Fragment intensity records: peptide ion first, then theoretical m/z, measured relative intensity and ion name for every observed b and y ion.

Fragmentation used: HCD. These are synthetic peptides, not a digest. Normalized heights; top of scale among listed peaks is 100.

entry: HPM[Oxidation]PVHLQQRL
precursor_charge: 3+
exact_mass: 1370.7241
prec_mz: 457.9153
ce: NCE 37
mz: [132.102, 235.119, 288.203, 358.171, 382.154, 397.735, 416.262, 447.269, 479.207, 495.796, 544.320, 578.276, 617.840, 657.404, 794.463, 893.532, 990.584]
rel: [30, 27, 7, 7, 13, 53, 23, 13, 3, 40, 100, 27, 3, 93, 67, 13, 93]
ann: ["y1", "b2", "y2", "b6^2", "b3", "y6^2", "y3", "y7^2", "b4", "y8^2", "y4", "b5", "y10^2", "y5", "y6", "y7", "y8"]

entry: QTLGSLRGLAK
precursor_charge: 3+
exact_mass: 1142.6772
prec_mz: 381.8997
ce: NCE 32
mz: [147.113, 218.150, 329.224, 372.740, 388.255, 401.251, 457.793, 499.293, 508.317, 544.357, 657.441, 744.473, 801.494]
rel: [43, 17, 5, 14, 6, 100, 30, 11, 3, 5, 5, 8, 36]
ann: ["y1", "y2", "y6^2", "y7^2", "y4", "y8^2", "y9^2", "b10^2", "y10^2", "y5", "y6", "y7", "y8"]

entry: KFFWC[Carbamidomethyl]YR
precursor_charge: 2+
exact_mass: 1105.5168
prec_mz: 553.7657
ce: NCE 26
mz: [175.119, 276.171, 338.182, 416.184, 423.239, 489.718, 498.213, 609.318, 684.292, 831.361, 932.412, 978.429]
rel: [4, 16, 3, 2, 6, 2, 12, 2, 36, 100, 1, 87]
ann: ["y1", "b2", "y2", "y5^2", "b3", "y6^2", "y3", "b4", "y4", "y5", "b6", "y6"]

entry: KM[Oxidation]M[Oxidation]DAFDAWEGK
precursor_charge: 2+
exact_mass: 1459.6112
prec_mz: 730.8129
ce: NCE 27
mz: [147.113, 204.134, 276.138, 333.177, 423.173, 436.170, 471.688, 519.256, 538.200, 564.728, 590.293, 593.248, 609.237, 629.249, 657.760, 705.320, 756.305, 852.389, 871.332, 923.426, 942.370, 1038.453, 1128.449, 1185.488, 1257.491, 1314.513, 1332.524]
rel: [14, 100, 13, 42, 3, 1, 2, 23, 14, 2, 49, 2, 5, 2, 4, 20, 6, 16, 22, 23, 19, 14, 15, 21, 19, 5, 14]
ann: ["y1", "y2", "b2", "y3", "b3", "b7^2", "b8^2", "y4", "b4", "b9^2", "y5", "y10^2", "b5", "b10^2", "b11^2", "y6", "b6", "y7", "b7", "y8", "b8", "y9", "b9", "y10", "b10", "b11", "y11"]

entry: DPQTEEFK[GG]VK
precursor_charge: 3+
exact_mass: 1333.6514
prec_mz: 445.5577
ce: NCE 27
mz: [147.113, 213.087, 246.181, 318.197, 341.146, 442.193, 488.319, 497.764, 561.793, 571.236, 635.388, 700.278, 764.430, 847.347, 893.473]
rel: [79, 22, 84, 13, 18, 29, 100, 6, 3, 28, 65, 51, 32, 15, 4]
ann: ["y1", "b2", "y2", "y4^2", "b3", "b4", "y3", "y7^2", "y8^2", "b5", "y4", "b6", "y5", "b7", "y6"]

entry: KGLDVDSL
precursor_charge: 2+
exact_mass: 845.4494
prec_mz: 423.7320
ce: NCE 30
mz: [132.102, 186.124, 219.134, 299.208, 314.669, 334.161, 358.185, 414.235, 513.303, 628.330, 715.362]
rel: [67, 1, 59, 9, 4, 3, 1, 34, 51, 100, 80]
ann: ["y1", "b2", "y2", "b3", "b6^2", "y3", "b7^2", "b4", "b5", "b6", "b7"]

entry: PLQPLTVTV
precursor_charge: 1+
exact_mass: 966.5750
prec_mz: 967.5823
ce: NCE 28
mz: [211.144, 219.134, 339.203, 419.250, 436.255, 549.340, 629.387, 650.387, 749.456, 757.445, 850.503]
rel: [15, 4, 95, 4, 10, 31, 100, 28, 34, 9, 13]
ann: ["b2", "y2", "b3", "y4", "b4", "b5", "y6", "b6", "b7", "y7", "b8"]

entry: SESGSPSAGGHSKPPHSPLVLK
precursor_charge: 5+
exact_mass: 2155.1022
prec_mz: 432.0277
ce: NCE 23
mz: [147.113, 217.082, 260.197, 285.205, 304.114, 328.721, 359.265, 361.135, 397.250, 447.266, 448.167, 466.273, 472.349, 485.281, 494.303, 508.960, 537.970, 545.220, 569.402, 570.321, 599.332, 601.866, 618.339, 632.252, 656.434, 727.417, 806.452, 987.599]
rel: [24, 67, 9, 9, 6, 6, 3, 8, 3, 5, 28, 5, 3, 45, 19, 81, 100, 4, 18, 41, 5, 9, 5, 3, 12, 6, 3, 4]
ann: ["y1", "b2", "y2", "y5^2", "b3", "y6^2", "y3", "b4", "y7^2", "y12^3", "b5", "y13^3", "y4", "y14^3", "y9^2", "y15^3", "y16^3", "b6", "y5", "y17^3", "y18^3", "y11^2", "y19^3", "b7", "y6", "y14^2", "y16^2", "y9"]

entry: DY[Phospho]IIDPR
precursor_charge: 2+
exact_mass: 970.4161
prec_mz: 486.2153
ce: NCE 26
mz: [175.119, 272.172, 359.064, 387.199, 472.148, 500.283, 585.232, 613.367, 700.259, 856.396]
rel: [5, 100, 45, 6, 30, 8, 5, 11, 5, 5]
ann: ["y1", "y2", "b2", "y3", "b3", "y4", "b4", "y5", "b5", "y6"]